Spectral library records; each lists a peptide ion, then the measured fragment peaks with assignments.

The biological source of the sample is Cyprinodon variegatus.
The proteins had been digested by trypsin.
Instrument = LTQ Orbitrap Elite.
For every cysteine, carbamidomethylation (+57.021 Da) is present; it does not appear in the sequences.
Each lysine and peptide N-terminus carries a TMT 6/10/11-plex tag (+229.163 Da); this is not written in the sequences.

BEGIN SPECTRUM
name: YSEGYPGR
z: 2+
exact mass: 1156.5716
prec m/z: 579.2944
MZ  I  annotation
110.072  31
112.087  51  imm(R-NH3)
115.087  46
116.071  35
136.076  581  imm(Y)
155.082  90
157.109  28  y1-H2O
158.092  100  y1-NH3
172.108  83
173.150  37
175.119  289  y1
186.153  54
188.160  36
193.098  39
215.114  91  y2-NH3
217.082  60
230.171  534  whole tag
251.248  713
253.242  651
255.249  999
255.261  525
257.255  313
257.268  297
261.269  245
269.161  66
274.103  73  internal-SEG
312.167  491  y3-NH3
329.194  182  y3
365.239  75  a1
376.276  61
393.235  84  b1
429.089  149
445.271  33
447.101  29
452.778  45
480.265  85  b2
492.256  29  y4
515.340  124
549.279  129  y5
550.340  40
557.354  32
581.312  49  a3
609.308  187  b3
616.921  32
647.279  47
647.391  31
666.330  425  b4
678.324  37  y6
704.412  39
706.417  56
765.351  185  y7
801.398  338  a5
829.391  144  b5
905.848  28
928.410  54
952.676  28
957.311  27
986.433  37
999.450  58
1000.452  140
1002.464  423
1095.436  30
1106.749  36
1157.580  154  p
END SPECTRUM
Probability correct: 0.99

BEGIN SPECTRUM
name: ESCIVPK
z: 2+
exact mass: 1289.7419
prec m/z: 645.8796
MZ  I  annotation
102.055  17  imm(E)
120.081  29
136.076  18
158.093  24
173.150  63
175.119  56
186.153  45
188.160  32
230.170  662  whole tag
246.126  20
248.070  53
251.248  789
253.242  741
255.249  999
255.261  628
257.255  323
257.268  330
261.269  278
315.259  160
318.213  47
331.218  64  a1
343.254  211
349.306  19
359.213  85  b1
361.154  22
376.276  82  y1
380.242  19
386.297  51
402.219  37
414.291  287
418.249  18  a2
429.089  38
445.769  264
445.887  236
446.245  46  b2
461.774  34
473.329  411  y2
485.365  37
489.240  24
513.360  98
515.267  23
531.369  22
572.398  50  y3
578.280  118  a3
606.276  290  b3
628.388  90
630.356  28
667.305  51
691.365  141  a4
719.360  245  b4
790.434  49  a5
818.427  151  b5
838.491  24
851.389  33
894.543  109
993.612  136
1021.607  51
1104.639  19
1133.606  23
1135.632  59
1290.749  170  p
1334.730  40
1715.869  62
1717.869  21
END SPECTRUM
Probability correct: 0.99

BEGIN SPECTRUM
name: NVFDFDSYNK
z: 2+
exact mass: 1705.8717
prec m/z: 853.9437
MZ  I  annotation
110.071  49
120.081  39  imm(F)
173.149  55
186.153  61
188.160  36
230.170  875  whole tag
245.716  31
251.248  701
253.242  530
255.249  999
255.261  439
257.255  428
257.268  246
261.269  298
263.102  60
301.244  95
316.218  100  a1
329.239  98
344.213  269  b1
376.276  239  y1
415.287  96  a2
424.740  32
429.088  175
442.067  32
443.281  80  b2
471.312  56
490.319  61  y2
527.427  32
542.349  79
552.513  32
562.350  52  a3
585.072  30
591.331  102
641.419  155
648.354  235
653.382  42  y3
704.154  32
705.375  184  b4
733.440  64
740.413  71  y4
751.417  83
760.338  32
761.437  37
790.413  39
837.355  31
848.471  211
856.440  36
882.480  35
931.384  34
945.515  60
967.461  66
997.085  36
1024.468  34
1131.265  33
1221.141  41
1316.830  40
1327.508  49
1404.256  57
1443.159  40
1461.724  49
1477.784  39
1540.510  44
1591.213  45
1594.688  47
END SPECTRUM
Probability correct: 0.99